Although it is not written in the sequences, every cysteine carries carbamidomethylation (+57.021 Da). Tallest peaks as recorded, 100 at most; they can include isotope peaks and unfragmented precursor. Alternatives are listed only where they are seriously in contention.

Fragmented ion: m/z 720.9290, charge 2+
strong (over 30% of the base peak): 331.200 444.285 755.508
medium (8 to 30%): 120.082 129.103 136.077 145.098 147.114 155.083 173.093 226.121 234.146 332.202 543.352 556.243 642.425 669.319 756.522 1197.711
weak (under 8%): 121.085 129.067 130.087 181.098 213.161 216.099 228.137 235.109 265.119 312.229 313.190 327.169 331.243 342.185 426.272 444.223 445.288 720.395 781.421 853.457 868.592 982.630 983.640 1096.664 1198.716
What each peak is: 129.10 y(1)-H2O | 130.09 y(1)-NH3 | 145.10 a(2) | 147.11 y(1) | 155.08 b(2)-H2O | 173.09 b(2) | 213.16 internal-LV | 216.10 internal-TN | 226.12 b(3)-H2O | 228.14 internal-NI | 234.15 y(2) | 312.23 internal-LVV | 313.19 y(3)-H2O | 327.17 b(4)-H2O | 331.20 y(3) | 332.20 y(3) iso1 | 426.27 y(4)-H2O | 444.29 y(4) | 445.29 y(4) iso1 | 543.35 y(5) | 556.24 b(6)-NH3 | 642.43 y(6) | 669.32 b(7)-NH3 | 755.51 y(7) | 781.42 b(8)-H2O | 868.59 y(8) | 982.63 y(9) | 983.64 y(9) iso1
Leading candidate: ATATNNILVVLPSK (99%)
PTMs: none | Error: +6.0 ppm | Bonds covered: 10 of 13 | Precursor neutral mass: 1439.843 Da | Order taken from the database: A1-T2, A3-N5

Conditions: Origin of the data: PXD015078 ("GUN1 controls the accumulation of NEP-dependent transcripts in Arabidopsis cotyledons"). Sampled organism(s): Arabidopsis thaliana. The sample: strain: Col-0; genotype: wild type; material: seedlings (cotyledons); treatment: lincomycin; time: 6 days after sowing; extract: soluble protein fraction. Digestion: trypsin. The measurements were made on Q Exactive.